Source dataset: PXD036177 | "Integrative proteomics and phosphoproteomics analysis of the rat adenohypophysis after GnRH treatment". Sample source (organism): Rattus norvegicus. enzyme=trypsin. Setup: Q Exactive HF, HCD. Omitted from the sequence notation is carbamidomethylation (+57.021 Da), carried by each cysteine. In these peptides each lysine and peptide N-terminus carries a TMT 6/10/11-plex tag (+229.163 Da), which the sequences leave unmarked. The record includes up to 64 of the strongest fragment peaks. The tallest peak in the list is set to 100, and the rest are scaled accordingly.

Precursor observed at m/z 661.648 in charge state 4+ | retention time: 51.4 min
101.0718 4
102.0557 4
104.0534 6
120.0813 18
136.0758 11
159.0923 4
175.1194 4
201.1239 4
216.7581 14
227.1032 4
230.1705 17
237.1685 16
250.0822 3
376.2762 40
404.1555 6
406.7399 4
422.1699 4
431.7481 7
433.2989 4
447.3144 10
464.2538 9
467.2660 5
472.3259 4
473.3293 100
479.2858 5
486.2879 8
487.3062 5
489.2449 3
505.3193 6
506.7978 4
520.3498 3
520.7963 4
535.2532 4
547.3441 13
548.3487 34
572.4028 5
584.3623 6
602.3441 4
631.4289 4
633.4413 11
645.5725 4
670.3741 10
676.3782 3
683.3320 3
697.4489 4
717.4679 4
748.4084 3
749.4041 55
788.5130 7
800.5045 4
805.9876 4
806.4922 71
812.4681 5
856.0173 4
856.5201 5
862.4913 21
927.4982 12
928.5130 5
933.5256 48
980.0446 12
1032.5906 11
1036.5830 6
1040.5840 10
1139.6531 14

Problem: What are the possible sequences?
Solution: IGSFDLAVPEKIDDLVPK
Probability: 0.99

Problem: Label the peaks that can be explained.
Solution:
376.2762	y1
473.3293	y2
237.1685	y2²⁺
572.4028	y3
800.5045	y5
806.4922	y10²⁺
856.0173	y11²⁺
487.3062	b3
749.4041	b5
862.4913	b6
933.5256	b7
1032.5906	b8
980.0446	b14²⁺
1036.5830	b15²⁺
856.5201	b12-NH3²⁺
227.1032	internal PE
584.3623	internal PEK
697.4489	internal PEKI
812.4681	internal PEKID
927.4982	internal PEKIDD
102.0557	imm. E
120.0813	imm. F
230.1705	intact tag

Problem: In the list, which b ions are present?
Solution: b3, b5, b6, b7, b8, b14 and b15.

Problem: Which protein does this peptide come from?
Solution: Alpha-1,3/1,6-mannosyltransferase ALG2 (Alg2, A6KJG8), residues 205 to 222.